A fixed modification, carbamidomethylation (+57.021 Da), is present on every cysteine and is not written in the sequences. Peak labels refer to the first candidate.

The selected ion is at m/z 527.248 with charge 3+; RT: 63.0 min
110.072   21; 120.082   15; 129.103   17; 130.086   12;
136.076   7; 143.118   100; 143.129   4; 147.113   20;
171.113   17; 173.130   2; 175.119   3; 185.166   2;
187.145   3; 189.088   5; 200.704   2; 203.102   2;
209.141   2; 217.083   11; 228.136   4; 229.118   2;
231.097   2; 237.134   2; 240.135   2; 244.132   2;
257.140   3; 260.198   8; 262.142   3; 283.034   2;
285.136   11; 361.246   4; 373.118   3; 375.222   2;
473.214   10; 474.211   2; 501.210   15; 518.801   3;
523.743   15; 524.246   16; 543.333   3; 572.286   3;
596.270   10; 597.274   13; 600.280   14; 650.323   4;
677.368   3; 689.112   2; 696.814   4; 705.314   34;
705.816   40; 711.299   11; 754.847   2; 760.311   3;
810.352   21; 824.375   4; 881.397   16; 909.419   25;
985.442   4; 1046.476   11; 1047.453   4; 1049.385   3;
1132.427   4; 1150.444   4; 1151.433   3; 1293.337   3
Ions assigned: y1 +K 147.113, y2 +L 260.198, y3 +T 361.246, y5 +CE 650.323, y6 +C 810.352, y7 +V 909.419, y8 +H 1046.476, y8^2+ 523.743, y9^2+ +F 597.274, y11^2+ +SE 705.314, y12^2+ +V 754.847, b2 +AV 171.113, y1-H2O 129.103, y1-NH3 130.086, y4-NH3^2+ 237.134, b3-H2O 240.135, a2 143.118, internal SE-CO 189.088, internal ET-CO 203.102, internal SE 217.083, internal ET 231.097, internal FH-CO 257.140, internal FH 285.136, internal SEFH 501.210, imm(H) 110.072, imm(F) 120.082, y8^2+ iso1 524.246, y11^2+ iso1 705.816
Peptide: AVSEFHVCCETLK, 0.99
Modified residues: only the fixed ones
Elemental formula: C67H106N18O22S2
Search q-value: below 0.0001
From protein: Sphingomyelin phosphodiesterase 2 (Smpd2, O70572)
Organism: Mus musculus
Precursor neutral mass: 1578.722 Da

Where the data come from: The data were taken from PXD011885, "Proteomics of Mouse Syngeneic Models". This one is from Mus musculus. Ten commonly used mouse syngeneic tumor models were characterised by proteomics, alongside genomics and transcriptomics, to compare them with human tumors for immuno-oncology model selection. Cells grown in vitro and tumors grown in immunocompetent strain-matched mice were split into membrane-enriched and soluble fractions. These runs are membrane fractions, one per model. Sample details: strain: F9; tumor type: teratocarcinoma; extract: membrane-enriched fraction. Digestion was done with trypsin. Instrument: Q Exactive, HCD.